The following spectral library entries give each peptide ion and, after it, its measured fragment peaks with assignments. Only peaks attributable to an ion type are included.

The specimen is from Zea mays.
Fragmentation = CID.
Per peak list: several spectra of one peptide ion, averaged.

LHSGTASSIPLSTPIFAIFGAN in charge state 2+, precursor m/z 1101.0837
[1609.860] 9 (b16+)
[1462.770] 9 (b15+)
[1348.710] 24 (y13+ isotope)
[1347.729] 22 (y13+)
[1331.701] 5 (b14-H2O+)
[1253.654] 13 (b13+ isotope)
[1252.642] 11 (b13+)
[1151.605] 7 (b12+)
[1137.578] 8 (y11+)
[1133.571] 14 (b12-H2O+)
[1092.562] 29 (precursor-NH3++)
[1092.055] 7 (precursor-H2O++)
[1064.561] 5 (b11+)
[1036.550] 23 (a11+)
[1035.541] 17 (y21-H2O++)
[1035.042] 12 (b21++)
[1026.044] 7 (b21-H2O++)
[999.513] 26 (b20++)
[971.008] 23 (b19++)
[961.995] 9 (b19-H2O++)
[951.496] 10 (b10+)
[949.500] 39 (y9+)
[933.456] 5 (b10-H2O+)
[897.482] 36 (b18++)
[888.479] 6 (b18-H2O++)
[854.423] 100 (b9+)
[840.939] 42 (b17++)
[836.417] 54 (b9-H2O+)
[832.438] 32 (b17-H2O++ isotope)
[831.936] 25 (b17-H2O++)
[805.913] 23 (b16++ isotope)
[805.423] 12 (b16++)
[796.420] 6 (b16-H2O++)
[741.341] 34 (b8+)
[739.381] 21 (y7+)
[731.885] 16 (b15++)
[592.299] 19 (y6+)
[567.284] 7 (b6+)
[521.261] 36 (y5+)
[478.237] 7 (b5-H2O+)
[429.241] 5 (internal PIFA)
[408.180] 38 (y4+)
Assignment confidence: high

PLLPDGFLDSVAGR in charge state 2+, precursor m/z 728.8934
[1246.647] 5 (y12+)
[1225.639] 4 (b12+)
[1133.544] 100 (y11+)
[1116.532] 4 (y11-NH3+)
[1036.492] 8 (y10+)
[921.463] 16 (y9+)
[864.451] 4 (y8+)
[717.381] 9 (y7+)
[623.813] 25 (y12++)
[593.325] 3 (b6+)
[567.271] 35 (y11++)
[536.303] 12 (b5+)
[508.311] 4 (a5+)
[489.269] 5 (y5+)
[417.169] 7 (internal PDGF)
[324.223] 29 (b3+)
[211.141] 31 (b2+)
Assignment confidence: high